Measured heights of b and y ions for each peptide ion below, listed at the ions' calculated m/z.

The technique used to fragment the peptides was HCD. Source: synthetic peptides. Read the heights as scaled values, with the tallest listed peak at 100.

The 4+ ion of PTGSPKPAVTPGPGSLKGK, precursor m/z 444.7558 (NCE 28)
147.113: 21 = y1
197.127: 8 = y6³⁺
199.108: 18 = b2
204.134: 10 = y2
256.129: 8 = b3
284.658: 9 = b6²⁺
332.229: 8 = y3
343.161: 18 = b4
343.713: 83 = y7²⁺
368.703: 8 = b8²⁺
403.571: 53 = y13³⁺
418.237: 30 = b9²⁺
420.751: 100 = y9²⁺
468.761: 62 = b10²⁺
471.274: 20 = y10²⁺
532.345: 16 = y5
545.798: 30 = b12²⁺
568.309: 16 = b6
589.367: 38 = y6
604.854: 36 = y13²⁺
686.420: 35 = y7
743.441: 30 = y8
835.467: 12 = b9
840.494: 34 = y9
941.541: 5 = y10

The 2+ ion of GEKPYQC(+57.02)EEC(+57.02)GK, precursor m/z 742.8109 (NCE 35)
147.113: 9 = y1
187.071: 7 = b2
204.134: 12 = y2
364.165: 24 = y3
493.208: 7 = y4
585.731: 21 = y9²⁺
622.250: 9 = y5
649.779: 20 = y10²⁺
782.281: 18 = y6
910.339: 14 = y7
1073.403: 13 = y8
1170.455: 100 = y9

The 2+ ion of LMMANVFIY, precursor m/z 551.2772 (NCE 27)
182.081: 100 = y1
245.132: 8 = b2
295.165: 27 = y2
376.172: 10 = b3
561.252: 6 = b5
660.321: 37 = b6
807.389: 33 = b7
920.473: 20 = b8